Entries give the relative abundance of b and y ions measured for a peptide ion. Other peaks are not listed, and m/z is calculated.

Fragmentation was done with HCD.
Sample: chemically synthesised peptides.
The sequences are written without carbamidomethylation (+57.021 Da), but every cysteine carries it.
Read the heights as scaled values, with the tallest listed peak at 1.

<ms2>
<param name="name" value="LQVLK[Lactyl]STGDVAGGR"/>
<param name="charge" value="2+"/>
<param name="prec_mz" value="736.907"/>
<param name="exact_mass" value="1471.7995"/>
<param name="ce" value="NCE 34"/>
<masses>175.119 232.140 242.150 289.162 341.218 360.199 454.302 459.267 510.259 566.801 574.294 631.316 654.419 732.363 819.396 1019.512 1132.596 1231.664</masses>
<heights>0.13 0.02 0.97 0.07 0.45 0.09 0.07 0.30 0.03 0.02 0.04 0.18 0.02 0.25 1.00 0.68 0.65 0.58</heights>
<ion>"y1" "y2" "b2" "y3" "b3" "y4" "b4" "y5" "y10^2" "y11^2" "y6" "y7" "b5" "y8" "y9" "y10" "y11" "y12"</ion>
</ms2>

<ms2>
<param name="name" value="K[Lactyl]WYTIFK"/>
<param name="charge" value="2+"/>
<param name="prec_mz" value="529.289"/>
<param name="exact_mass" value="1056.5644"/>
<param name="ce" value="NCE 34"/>
<masses>147.113 294.181 387.203 407.265 508.313 550.266 651.314 671.376 857.456</masses>
<heights>0.67 1.00 0.52 0.23 0.39 0.16 0.10 0.94 0.64</heights>
<ion>"y1" "y2" "b2" "y3" "y4" "b3" "b4" "y5" "y6"</ion>
</ms2>

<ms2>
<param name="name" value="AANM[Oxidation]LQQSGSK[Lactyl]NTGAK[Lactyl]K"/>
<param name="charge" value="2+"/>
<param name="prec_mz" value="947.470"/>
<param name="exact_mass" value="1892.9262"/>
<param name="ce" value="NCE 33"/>
<masses>147.113 257.124 347.229 404.160 418.266 475.287 517.244 576.335 645.302 690.378 773.361 774.360 819.412 890.494 977.526 1034.548 1121.580 1249.638 1377.697 1490.781</masses>
<heights>0.12 0.66 0.49 0.57 0.18 0.45 0.27 0.47 0.07 0.39 0.12 0.07 0.19 0.20 0.18 0.63 1.00 0.48 0.31 0.25</heights>
<ion>"y1" "b3" "y2" "b4" "y3" "y4" "b5" "y5" "b6" "y6" "b7" "b15^2" "y14^2" "y7" "y8" "y9" "y10" "y11" "y12" "y13"</ion>
</ms2>

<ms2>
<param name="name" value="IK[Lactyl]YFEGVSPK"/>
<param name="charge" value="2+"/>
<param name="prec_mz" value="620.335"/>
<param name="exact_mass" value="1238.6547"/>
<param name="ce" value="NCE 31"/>
<masses>147.113 244.166 314.207 331.198 382.203 430.266 463.735 477.271 487.287 547.282 563.793 616.330 763.398 810.403 926.462</masses>
<heights>1.00 0.42 0.94 0.50 0.22 0.02 0.04 0.17 0.11 0.02 0.04 0.40 0.22 0.04 0.55</heights>
<ion>"y1" "y2" "b2" "y3" "y7^2" "y4" "y8^2" "b3" "y5" "b9^2" "y9^2" "y6" "y7" "b6" "y8"</ion>
</ms2>

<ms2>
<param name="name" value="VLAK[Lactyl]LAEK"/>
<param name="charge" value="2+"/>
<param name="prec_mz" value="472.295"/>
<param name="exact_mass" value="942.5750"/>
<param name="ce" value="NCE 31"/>
<masses>147.113 213.160 276.155 284.197 330.700 347.193 366.219 399.242 422.761 460.277 484.313 597.397 660.393 668.434 731.430 844.514</masses>
<heights>0.26 0.28 0.05 0.02 0.01 0.13 0.07 0.04 0.08 0.16 0.01 0.01 0.16 0.01 1.00 0.31</heights>
<ion>"y1" "b2" "y2" "b3" "y5^2" "y3" "y6^2" "b7^2" "y7^2" "y4" "b4" "b5" "y5" "b6" "y6" "y7"</ion>
</ms2>

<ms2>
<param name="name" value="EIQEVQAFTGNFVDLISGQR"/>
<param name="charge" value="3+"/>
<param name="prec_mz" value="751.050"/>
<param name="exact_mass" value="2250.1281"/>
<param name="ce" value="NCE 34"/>
<masses>175.119 243.134 303.178 360.199 371.193 447.231 500.235 560.315 599.304 673.399 727.362 727.375 788.426 798.399 887.495 945.468 1034.563 1148.606 1205.627 1306.675</masses>
<heights>0.37 0.09 0.03 0.19 0.13 0.63 0.10 0.39 0.10 0.36 0.08 0.08 1.00 0.13 0.53 0.06 0.11 0.06 0.15 0.11</heights>
<ion>"y1" "b2" "y2" "y3" "b3" "y4" "b4" "y5" "b5" "y6" "b6" "y13^2" "y7" "b7" "y8" "b8" "y9" "y10" "y11" "y12"</ion>
</ms2>

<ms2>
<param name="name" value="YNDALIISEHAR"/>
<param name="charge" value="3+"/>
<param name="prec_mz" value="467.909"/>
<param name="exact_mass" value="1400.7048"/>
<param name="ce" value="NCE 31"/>
<masses>175.119 192.111 246.156 278.114 356.690 383.215 393.140 413.233 464.178 469.775 512.258 562.807 577.262 599.290 614.304 619.828 712.374 825.458 890.462 938.542 1009.579</masses>
<heights>0.31 0.03 0.04 0.19 0.16 0.26 0.06 0.19 0.03 0.04 0.19 0.02 0.01 0.67 0.01 0.05 1.00 0.39 0.02 0.10 0.03</heights>
<ion>"y1" "y3^2" "y2" "b2" "y6^2" "y3" "b3" "y7^2" "b4" "y8^2" "y4" "y10^2" "b5" "y5" "b11^2" "y11^2" "y6" "y7" "b8" "y8" "y9"</ion>
</ms2>

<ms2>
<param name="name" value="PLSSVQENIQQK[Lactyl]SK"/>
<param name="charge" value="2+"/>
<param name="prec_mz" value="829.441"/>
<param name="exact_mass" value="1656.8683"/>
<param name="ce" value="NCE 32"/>
<masses>147.113 211.144 234.145 298.176 385.208 434.261 484.277 562.320 587.807 612.335 690.378 712.873 724.373 780.915 803.462 855.421 917.505 968.505 1046.548 1096.563 1174.606 1224.622 1273.675 1360.707 1447.739 1511.770 1560.823</masses>
<heights>0.22 1.00 0.48 0.54 0.18 0.42 0.14 0.43 0.01 0.17 0.53 0.06 0.03 0.05 0.32 0.11 0.45 0.12 0.43 0.02 0.70 0.02 0.20 0.19 0.47 0.01 0.07</heights>
<ion>"y1" "b2" "y2" "b3" "b4" "y3" "b5" "y4" "y9^2" "b6" "y5" "b12^2" "y12^2" "y13^2" "y6" "b8" "y7" "b9" "y8" "b10" "y9" "b11" "y10" "y11" "y12" "b13" "y13"</ion>
</ms2>